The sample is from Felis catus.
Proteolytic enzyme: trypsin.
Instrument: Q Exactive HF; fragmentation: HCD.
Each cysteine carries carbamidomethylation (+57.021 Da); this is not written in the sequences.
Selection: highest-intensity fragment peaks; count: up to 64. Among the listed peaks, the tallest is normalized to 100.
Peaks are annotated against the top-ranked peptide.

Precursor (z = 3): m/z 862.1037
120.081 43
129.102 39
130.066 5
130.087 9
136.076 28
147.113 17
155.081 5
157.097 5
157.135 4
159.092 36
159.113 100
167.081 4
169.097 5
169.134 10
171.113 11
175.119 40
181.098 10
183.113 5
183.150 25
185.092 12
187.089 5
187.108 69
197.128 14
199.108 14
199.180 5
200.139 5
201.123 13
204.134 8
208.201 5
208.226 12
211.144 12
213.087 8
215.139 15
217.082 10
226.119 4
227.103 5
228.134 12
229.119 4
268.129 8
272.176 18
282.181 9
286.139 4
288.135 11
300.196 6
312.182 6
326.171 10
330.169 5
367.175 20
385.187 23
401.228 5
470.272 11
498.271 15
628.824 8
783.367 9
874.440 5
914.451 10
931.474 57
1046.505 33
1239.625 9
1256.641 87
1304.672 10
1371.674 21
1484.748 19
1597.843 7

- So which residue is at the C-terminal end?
  Arginine (R).

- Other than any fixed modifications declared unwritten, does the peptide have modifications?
  No modification to report.

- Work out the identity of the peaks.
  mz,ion
175.119,y1
312.182,y2
874.440,y7
931.474,y8
1046.505,y9
1256.641,y11
628.824,y11^2+
1371.674,y12
1484.748,y13
1597.843,y14
187.108,b2
300.196,b3
914.451,y8-NH3
1239.625,y11-NH3
169.097,b2-H2O
282.181,b3-H2O
159.113,a2
157.097,internal SP-CO
167.081,internal SP-H2O
171.113,internal PT-CO
181.098,internal PT-H2O
183.150,internal PI-CO
185.092,internal SP
197.128,internal LT-H2O
199.108,internal PT
201.123,internal ID-CO
211.144,internal PI
213.087,internal DP
215.139,internal LT
217.082,internal TD
229.119,internal ID
268.129,internal SPT-H2O
286.139,internal SPT
288.135,internal TW
326.171,internal IDP
330.169,internal LTD
367.175,internal PTW-H2O
385.187,internal PTW
498.271,internal PTWI
120.081,immonium F
159.092,immonium W

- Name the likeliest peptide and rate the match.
  SVLTDSPTWIIDPIDGTTNFVHR (99%)

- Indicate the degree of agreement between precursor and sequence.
  The calculated m/z is 862.1062, so the error is -3.0 ppm.

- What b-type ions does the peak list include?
  b2 and b3.

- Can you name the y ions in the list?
  y1, y2, y7, y8, y9, y11, y12, y13 and y14.

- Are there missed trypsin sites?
  None.